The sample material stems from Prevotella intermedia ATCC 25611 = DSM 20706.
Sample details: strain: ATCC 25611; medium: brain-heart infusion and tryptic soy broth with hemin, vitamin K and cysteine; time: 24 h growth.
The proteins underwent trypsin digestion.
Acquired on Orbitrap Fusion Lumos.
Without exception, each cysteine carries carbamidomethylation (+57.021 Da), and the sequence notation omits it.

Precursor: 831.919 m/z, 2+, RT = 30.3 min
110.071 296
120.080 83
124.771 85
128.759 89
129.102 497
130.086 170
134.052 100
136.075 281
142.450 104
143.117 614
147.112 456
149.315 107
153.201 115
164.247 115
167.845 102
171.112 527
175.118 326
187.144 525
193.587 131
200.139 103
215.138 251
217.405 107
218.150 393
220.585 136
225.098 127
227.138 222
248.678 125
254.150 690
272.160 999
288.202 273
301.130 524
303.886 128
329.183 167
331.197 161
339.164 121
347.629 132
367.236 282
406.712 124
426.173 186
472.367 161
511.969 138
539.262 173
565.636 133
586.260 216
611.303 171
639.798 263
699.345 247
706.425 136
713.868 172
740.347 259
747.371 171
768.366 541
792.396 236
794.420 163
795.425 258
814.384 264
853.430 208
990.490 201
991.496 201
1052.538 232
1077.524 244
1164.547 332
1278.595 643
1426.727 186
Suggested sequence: GITINSSHIEYETAK
Estimated probability: 0.98
Calculated mass: 1661.8261 Da
Explained intensity: 61%
Bonds covered: 11 of 14
Protein match: Elongation factor Tu (tuf, A0A2A6EK37)
Observed mass: 1661.823 Da
Residues the ladder does not order: G1-I2, Y11-T13
Interpreted peaks:
110.071 296 imm H
120.080 83 ?
124.771 85 ?
128.759 89 ?
129.102 497 y(1)-H2O
130.086 170 y(1)-NH3
134.052 100 ?
136.075 281 imm Y
142.450 104 ?
143.117 614 a(2)
147.112 456 y(1)
149.315 107 ?
153.201 115 ?
164.247 115 ?
167.845 102 ?
171.112 527 b(2)
175.118 326 ?
187.144 525 int IT-CO
193.587 131 ?
200.139 103 y(2)-H2O
215.138 251 int IT
217.405 107 ?
218.150 393 y(2)
220.585 136 ?
225.098 127 int SH
227.138 222 ?
248.678 125 ?
254.150 690 b(3)-H2O
272.160 999 b(3)
288.202 273 ?
301.130 524 ?
303.886 128 ?
329.183 167 int TIN
331.197 161 ?
339.164 121 ?
347.629 132 ?
367.236 282 b(4)-H2O
406.712 124 ?
426.173 186 int NSSH
472.367 161 ?
511.969 138 ?
539.262 173 y(9)++
565.636 133 ?
586.260 216 ?
611.303 171 y(5)
639.798 263 y(11)++
699.345 247 ?
706.425 136 ?
713.868 172 ?
740.347 259 y(6)
747.371 171 ?
768.366 541 ?
792.396 236 b(8)-H2O
794.420 163 ?
795.425 258 ?
814.384 264 ?
853.430 208 y(7)
990.490 201 y(8)
991.496 201 y(8) isotope
1052.538 232 b(10)
1077.524 244 y(9)
1164.547 332 y(10)
1278.595 643 y(11)
1426.727 186 ?